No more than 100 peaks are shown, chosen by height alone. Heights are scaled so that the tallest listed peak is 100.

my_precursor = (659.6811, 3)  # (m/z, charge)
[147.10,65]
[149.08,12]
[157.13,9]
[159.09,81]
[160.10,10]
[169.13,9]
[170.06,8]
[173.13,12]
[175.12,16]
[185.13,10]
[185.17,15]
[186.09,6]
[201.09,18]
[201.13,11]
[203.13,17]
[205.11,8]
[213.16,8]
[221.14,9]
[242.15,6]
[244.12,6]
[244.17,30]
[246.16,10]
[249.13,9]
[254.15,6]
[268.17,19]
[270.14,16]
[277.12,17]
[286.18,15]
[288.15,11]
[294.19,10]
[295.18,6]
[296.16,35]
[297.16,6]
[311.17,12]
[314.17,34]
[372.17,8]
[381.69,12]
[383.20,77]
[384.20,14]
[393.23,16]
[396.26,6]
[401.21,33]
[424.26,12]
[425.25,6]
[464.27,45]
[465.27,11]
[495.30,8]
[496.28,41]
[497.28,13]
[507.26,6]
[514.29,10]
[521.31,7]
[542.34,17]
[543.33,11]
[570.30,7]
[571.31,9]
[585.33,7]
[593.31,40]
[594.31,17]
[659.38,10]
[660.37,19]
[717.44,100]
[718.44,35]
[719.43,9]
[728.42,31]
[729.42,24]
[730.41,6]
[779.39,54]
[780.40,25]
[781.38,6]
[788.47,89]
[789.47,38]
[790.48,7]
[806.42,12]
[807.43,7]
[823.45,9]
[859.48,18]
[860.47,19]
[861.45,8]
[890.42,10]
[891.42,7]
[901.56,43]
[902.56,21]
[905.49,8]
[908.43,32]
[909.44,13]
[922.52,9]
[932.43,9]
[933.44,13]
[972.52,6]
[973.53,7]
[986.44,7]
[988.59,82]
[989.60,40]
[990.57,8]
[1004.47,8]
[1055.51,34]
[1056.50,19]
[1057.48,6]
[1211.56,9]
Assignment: IVWNGPVGVFEWEAFAR
Conf.: 0.99
Lower-ranked matches: none
Mods: none
Formula: C96H133N23O23
Monoisotopic mass: 1975.9945 Da
Precursor mass error: +13.6 ppm
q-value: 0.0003
Protein match: Phosphoglycerate kinase 1 (PGK1, P00558)
Protein positions: 334-350
Taxon: Homo sapiens
Residues whose order the peaks leave open: I1-V2, W3-G5, P6-V7
Peak assignments: imm(W) = 159.09 | y6 = 779.39 | y4 = 464.27 | y5 = 593.31 | y8 = 1055.51 | y7 = 908.43 | y6 iso1 = 780.40 | y8 iso1 = 1056.50 | y5 iso1 = 594.31 | y3 = 393.23 | y1 = 175.12 | a2 = 185.17 | y7 iso1 = 909.44 | b8-NH3 = 806.42 | GPVG internal = 311.17 | y6-NH3++ = 381.69 | y5-H2O++ = 288.15 | y4 iso1 = 465.27 | y7-H2O = 890.42 | imm(W) iso1 = 160.10 | y2 = 246.16 | b9 = 922.52 | b8 = 823.45 | y10 = 1211.56 | b9-NH3 = 905.49 | b2 = 213.16 | b8-NH3 iso1 = 807.43 | b5 = 570.30 | y7-H2O iso1 = 891.42 | GPV internal = 254.15 | y14-NH3++ = 781.38

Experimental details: Sample origin: Homo sapiens. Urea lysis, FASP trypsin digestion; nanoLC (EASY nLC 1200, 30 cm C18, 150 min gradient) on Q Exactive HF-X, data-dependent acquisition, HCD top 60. Conditions of this sample: strain: HK-2; material: cells. The proteins were cleaved with trypsin. Dissociation method: HCD.